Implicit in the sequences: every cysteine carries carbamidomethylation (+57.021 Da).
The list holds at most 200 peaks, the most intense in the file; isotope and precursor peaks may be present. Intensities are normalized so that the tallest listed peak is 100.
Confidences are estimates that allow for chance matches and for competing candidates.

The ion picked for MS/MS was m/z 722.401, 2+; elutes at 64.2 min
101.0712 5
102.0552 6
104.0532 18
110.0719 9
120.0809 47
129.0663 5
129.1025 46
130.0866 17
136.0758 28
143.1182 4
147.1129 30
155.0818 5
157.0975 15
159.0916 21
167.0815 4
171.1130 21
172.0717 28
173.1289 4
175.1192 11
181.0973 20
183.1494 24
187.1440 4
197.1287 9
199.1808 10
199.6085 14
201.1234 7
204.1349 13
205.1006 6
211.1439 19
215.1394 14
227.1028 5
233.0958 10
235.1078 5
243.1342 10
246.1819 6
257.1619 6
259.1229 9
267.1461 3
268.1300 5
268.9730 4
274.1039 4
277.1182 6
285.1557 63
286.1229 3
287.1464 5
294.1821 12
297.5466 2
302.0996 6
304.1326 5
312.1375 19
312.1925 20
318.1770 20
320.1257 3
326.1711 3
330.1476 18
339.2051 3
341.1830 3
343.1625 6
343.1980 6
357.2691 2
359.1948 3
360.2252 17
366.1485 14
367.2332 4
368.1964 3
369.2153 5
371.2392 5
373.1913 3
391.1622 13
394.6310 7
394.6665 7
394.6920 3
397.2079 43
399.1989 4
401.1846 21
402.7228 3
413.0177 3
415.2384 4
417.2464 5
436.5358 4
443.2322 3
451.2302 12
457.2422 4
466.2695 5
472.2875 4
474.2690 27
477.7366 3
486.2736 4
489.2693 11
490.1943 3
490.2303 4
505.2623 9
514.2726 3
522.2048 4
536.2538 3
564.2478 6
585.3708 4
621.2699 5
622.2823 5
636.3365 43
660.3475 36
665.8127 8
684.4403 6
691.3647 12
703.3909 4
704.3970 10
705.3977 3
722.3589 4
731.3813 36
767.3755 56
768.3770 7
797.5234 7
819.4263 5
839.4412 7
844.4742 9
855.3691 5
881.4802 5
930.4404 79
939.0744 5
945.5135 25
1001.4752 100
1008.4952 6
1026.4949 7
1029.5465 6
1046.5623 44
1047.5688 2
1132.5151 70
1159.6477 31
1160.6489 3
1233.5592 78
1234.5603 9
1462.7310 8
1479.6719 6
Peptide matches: {"NGLLTTIAWGVGNK": 0.99}
Elemental formula: C65H106N18O19
Cleavages seen: 11 of 13
Source protein: Glycerol kinase (glpK, A0A0B7GW15)
Precursor neutral mass: 1442.787 Da
Stretches of unproven order: N1-G2, G12-N13
Peak labels: b3 = 285.1557, y1-H2O = 129.1025, y10 = 1046.5623, y6 = 660.3475, y7 = 731.3813, y11 = 1159.6477, y1 = 147.1129, b2 = 172.0717, y5 = 474.2690, y9 = 945.5135, W immonium = 159.0916, y3 = 318.1770, y1-NH3 = 130.0866, y8 = 844.4742, a3 = 257.1619, b3-NH3 = 268.1300, y4 = 417.2464, y5-NH3 = 457.2422, b3-H2O = 267.1461, y11+i = 1160.6489, y10+i = 1047.5688
Further peaks fit a co-eluting peptide: LPTMAYMFENVK, charge 2, m/z 722.36; its peaks: b2 = 211.1439, y2 = 246.1819, b3 = 312.1925, y3 = 360.2252, b4 = 443.2322, y4 = 489.2693, b5 = 514.2726, y5 = 636.3365, y6 = 767.3755, y7 = 930.4404, y8 = 1001.4752, y9 = 1132.5151, y10 = 1233.5592

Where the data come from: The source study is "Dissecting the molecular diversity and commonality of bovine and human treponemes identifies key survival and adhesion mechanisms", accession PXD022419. Conditions of this sample: organism: Treponema phagedenis; material: cell pellet. The enzyme used for digestion was trypsin. Note that the instrument was Q Exactive.